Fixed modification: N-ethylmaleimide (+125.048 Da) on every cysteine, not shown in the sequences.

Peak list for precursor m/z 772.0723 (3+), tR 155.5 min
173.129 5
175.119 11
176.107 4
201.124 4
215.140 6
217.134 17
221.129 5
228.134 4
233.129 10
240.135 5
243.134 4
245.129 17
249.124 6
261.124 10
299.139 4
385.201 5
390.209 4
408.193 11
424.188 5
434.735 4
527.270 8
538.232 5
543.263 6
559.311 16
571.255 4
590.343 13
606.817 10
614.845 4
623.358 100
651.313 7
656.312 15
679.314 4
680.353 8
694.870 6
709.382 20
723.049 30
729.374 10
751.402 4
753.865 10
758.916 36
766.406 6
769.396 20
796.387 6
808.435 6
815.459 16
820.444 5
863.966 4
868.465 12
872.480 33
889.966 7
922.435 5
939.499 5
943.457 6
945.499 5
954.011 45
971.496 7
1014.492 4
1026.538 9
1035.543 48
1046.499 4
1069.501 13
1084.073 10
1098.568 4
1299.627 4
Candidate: FPYYNIVGDPERNTVVFRK
Confidence in the match: fairly confident
Elemental formula: C108H160N28O29
Precursor error: +1.9 ppm
Backbone bonds with an ion: 8 of 18
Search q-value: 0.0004
Precursor neutral mass: 2313.195 Da
Peak annotations:
y_10^2+	623.36
y_17^2+	1035.54
y_16^2+	954.01
y_13^2+	758.92
y_15^2+	872.48
y_18^3+	723.05
y_12^2+	709.38
b_2	245.13
a_2	217.13
y_14^2+	815.46
b_9	1069.50
b_3	408.19
internal-PY	261.12
y_18^2+	1084.07
internal-PY-28	233.13
y_17-18^2+	1026.54
internal-PYYNI	651.31
a_4	543.26
internal-PYYN	538.23
internal-TV-28	173.13
internal-PYY	424.19
y_16-17^2+	945.50
y_10-17^2+	614.85
internal-TV	201.12
y_15-17^2+	863.97
b_4	571.26
internal-NI	228.13

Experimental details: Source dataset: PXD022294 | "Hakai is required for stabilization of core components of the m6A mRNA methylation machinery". The specimen is from Drosophila melanogaster. Sample details: strain: S2R+; material: cells; genotype: control knockdown (lacZ dsRNA). Protease for the digest: trypsin. Peptides were fragmented with HCD and the spectra were recorded on Q Exactive Plus.